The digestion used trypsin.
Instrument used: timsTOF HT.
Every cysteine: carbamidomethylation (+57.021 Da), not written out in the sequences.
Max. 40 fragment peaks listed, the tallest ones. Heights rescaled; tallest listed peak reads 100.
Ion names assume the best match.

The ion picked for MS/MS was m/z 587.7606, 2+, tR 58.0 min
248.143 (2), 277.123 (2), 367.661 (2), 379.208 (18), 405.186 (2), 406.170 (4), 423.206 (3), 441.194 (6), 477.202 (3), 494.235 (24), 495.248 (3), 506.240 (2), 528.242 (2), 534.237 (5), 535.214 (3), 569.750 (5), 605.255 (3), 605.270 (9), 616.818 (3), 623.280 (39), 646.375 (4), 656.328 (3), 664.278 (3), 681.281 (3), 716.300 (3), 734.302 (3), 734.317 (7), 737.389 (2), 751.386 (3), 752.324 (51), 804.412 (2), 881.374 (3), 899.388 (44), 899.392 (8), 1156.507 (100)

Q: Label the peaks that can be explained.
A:
y3 379.21
y4 494.24
y5 623.28
y6 752.32
y7 899.39
b3 423.21
b5 681.28
y4-NH3 477.20
y5-H2O 605.27
y6-H2O 734.32
y6-H2O++ 367.66
y7-H2O 881.37
y7-H2O++ 441.19
b3-H2O 405.19
b3-NH3 406.17
b4-H2O 534.24
b4-NH3 535.21
a2 248.14

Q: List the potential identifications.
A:
1. QFFEEN(deam)GFR (99%)

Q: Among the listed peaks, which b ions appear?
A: b3 and b5.

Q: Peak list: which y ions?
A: y3, y4, y5, y6 and y7.